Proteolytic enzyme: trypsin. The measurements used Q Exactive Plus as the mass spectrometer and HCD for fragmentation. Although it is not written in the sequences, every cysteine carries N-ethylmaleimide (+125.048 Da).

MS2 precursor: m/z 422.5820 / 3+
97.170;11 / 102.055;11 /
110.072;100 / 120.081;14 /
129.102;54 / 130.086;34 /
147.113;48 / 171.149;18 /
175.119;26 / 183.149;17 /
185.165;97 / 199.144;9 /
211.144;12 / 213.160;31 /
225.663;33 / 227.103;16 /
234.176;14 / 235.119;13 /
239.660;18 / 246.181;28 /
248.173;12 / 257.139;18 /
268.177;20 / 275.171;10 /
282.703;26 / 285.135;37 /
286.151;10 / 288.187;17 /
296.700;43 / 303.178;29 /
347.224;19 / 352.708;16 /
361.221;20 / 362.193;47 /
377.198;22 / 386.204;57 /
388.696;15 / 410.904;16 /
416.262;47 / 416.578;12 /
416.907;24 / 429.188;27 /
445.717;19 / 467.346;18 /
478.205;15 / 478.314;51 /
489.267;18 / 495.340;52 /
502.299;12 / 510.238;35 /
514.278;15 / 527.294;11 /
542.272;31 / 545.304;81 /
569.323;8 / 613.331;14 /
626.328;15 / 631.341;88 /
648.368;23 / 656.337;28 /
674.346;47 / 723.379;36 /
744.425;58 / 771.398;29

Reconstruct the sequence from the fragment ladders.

The neutral mass calculated from the precursor m/z 422.5820 and charge 3+ is 1264.724 Da.

The y-ion series, read from the C-terminus, with a start of 19.018 (water plus a proton):
y1 175.119: +156.101 = R
y2 303.178: +128.059 = Q
y3 416.262: +113.084 = L/I
y4 545.304: +129.042 = E
y5 674.346: +129.042 = E
y6 771.398: +97.052 = P
Step from the final y ion to the whole peptide (MH+): 494.33 = a gap that this step does not resolve

That gives [gap 494.33]PEELQR; these steps do not settle the rest. Any L could be I.

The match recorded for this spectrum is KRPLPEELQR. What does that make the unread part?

- KRPL: calculated 494.333, observed 494.33
Peptide mass: 1264.725 Da (calculated).

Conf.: 99%
Peak identities: 175.119 y1; 303.178 y2; 416.262 y3; 545.304 y4; 674.346 y5; 771.398 y6; 386.204 y6 2+; 569.323 y9 2+; 495.340 b4; 248.173 b4 2+; 296.700 b5 2+; 361.221 b6 2+; 286.151 y2-NH3; 527.294 y4-H2O; 656.337 y5-H2O; 377.198 y6-H2O 2+; 268.177 b2-NH3; 478.314 b4-NH3; 239.660 b4-NH3 2+; 288.187 b5-NH3 2+; 352.708 b6-NH3 2+; 467.346 a4; 416.578 p-H2O 3+; 416.907 p-NH3 3+; 102.055 Imm-E
Probable second peptide in the scan: HFSGIPHNEVK/3 at m/z 422.22, with 147.113 y1; 246.181 y2; 285.135 b2; 429.188 b4; 489.267 y4; 542.272 b5; 626.328 y5; 723.379 y6